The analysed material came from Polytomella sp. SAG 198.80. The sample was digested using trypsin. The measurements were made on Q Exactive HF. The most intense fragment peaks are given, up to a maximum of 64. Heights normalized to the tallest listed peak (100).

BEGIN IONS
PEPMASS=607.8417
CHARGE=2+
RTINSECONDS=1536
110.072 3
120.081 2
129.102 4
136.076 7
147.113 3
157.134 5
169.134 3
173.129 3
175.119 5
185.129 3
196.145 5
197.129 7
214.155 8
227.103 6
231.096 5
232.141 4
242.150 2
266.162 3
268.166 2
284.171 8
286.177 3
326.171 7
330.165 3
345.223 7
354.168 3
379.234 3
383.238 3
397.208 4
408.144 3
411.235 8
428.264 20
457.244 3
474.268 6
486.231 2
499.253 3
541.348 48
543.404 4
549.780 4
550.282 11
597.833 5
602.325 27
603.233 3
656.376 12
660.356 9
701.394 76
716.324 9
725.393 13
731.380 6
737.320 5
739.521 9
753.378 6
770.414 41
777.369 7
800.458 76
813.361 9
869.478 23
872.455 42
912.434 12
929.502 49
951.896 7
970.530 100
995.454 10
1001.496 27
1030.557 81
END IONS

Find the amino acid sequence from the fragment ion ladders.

Given a precursor m/z of 607.8417 and a charge of 2+, the neutral mass equals 1213.669 Da.

The y series goes from the C-terminus, and its starting value is water plus a proton (19.018):
y1 175.119: +156.101 = R
y3 345.223: +170.104 = a gap consistent with A + V, or G + L/I
y4 474.268: +129.045 = E
y5 602.325: +128.057 = Q
y6 701.394: +99.069 = V
y7 800.458: +99.064 = V
y8 929.502: +129.044 = E
y9 1030.557: +101.055 = T
The gap from the last y ion to the whole peptide (MH+) is 184.12, which corresponds to a gap consistent with A + L/I

The b series is read from the N-terminus and starts from a proton (1.007):
b2 185.129: +184.122 = a gap consistent with A + L/I
b3 286.177: +101.048 = T

These steps get as far as [184.122]TEVVQE[170.104]R, leaving the gaps open.

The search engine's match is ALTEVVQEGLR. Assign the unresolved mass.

The gap of 184.122 is AL, calculated 184.121.
The gap of 170.104 is GL, calculated 170.106.
Total: 1213.667 Da calculated, 1213.669 Da from the precursor.

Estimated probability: 99%
Peak identities: a2 157.134, y1 175.119, b2 185.129, b3-H2O 268.166, b3 286.177, internal-TEV 330.165, y3 345.223, b4-H2O 397.208, y4-NH3 457.244, y4 474.268, y5 602.325, y6 701.394, y7 800.458, y8 929.502, y9 1030.557